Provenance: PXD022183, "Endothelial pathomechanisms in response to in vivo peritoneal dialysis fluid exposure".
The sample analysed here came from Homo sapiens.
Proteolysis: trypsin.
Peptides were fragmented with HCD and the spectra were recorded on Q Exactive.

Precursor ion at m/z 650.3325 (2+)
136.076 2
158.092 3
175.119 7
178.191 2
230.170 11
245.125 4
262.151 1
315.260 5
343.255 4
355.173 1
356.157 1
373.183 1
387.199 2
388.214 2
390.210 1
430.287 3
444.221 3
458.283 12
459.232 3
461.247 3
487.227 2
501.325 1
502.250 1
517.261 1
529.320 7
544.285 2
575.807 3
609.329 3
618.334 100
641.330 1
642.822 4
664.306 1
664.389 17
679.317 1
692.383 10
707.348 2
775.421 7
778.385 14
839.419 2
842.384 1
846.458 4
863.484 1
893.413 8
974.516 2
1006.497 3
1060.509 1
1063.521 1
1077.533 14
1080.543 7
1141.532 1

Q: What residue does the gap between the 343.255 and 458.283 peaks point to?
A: The gap equals 115.028 and corresponds to aspartate (D), which has a residue mass of 115.027.

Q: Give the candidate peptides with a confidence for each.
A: {"(+229.16)-IDAYM(+15.99)AQSR": "99%"}

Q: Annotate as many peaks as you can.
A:
175.119 → y1
262.151 → y2
390.210 → y3
461.247 → y4
842.384 → y7
343.255 → b1
458.283 → b2
529.320 → b3
692.383 → b4
839.419 → b5
158.092 → y1-NH3
245.125 → y2-NH3
373.183 → y3-NH3
444.221 → y4-NH3
544.285 → y5-CH4SO
707.348 → y6-CH4SO
778.385 → y7-CH4SO
893.413 → y8-CH4SO
775.421 → b5-CH4SO
846.458 → b6-CH4SO
974.516 → b7-CH4SO
315.260 → a1
430.287 → a2
501.325 → a3
664.389 → a4
618.334 → precursor-CH4SO^2
641.330 → precursor-H2O^2
136.076 → imm. Y
230.170 → whole tag

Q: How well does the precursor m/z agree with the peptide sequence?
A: Theoretical m/z = 650.3319, thus error = +1.0 ppm.

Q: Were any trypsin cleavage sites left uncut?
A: Zero.

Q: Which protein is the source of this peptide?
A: Band 3 anion transport protein (SLC4A1, P02730), residues 296 to 304.

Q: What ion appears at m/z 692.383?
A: The ion at m/z 692.383 is b4, corresponding to the first 4 residues (IDAY), charge 1+.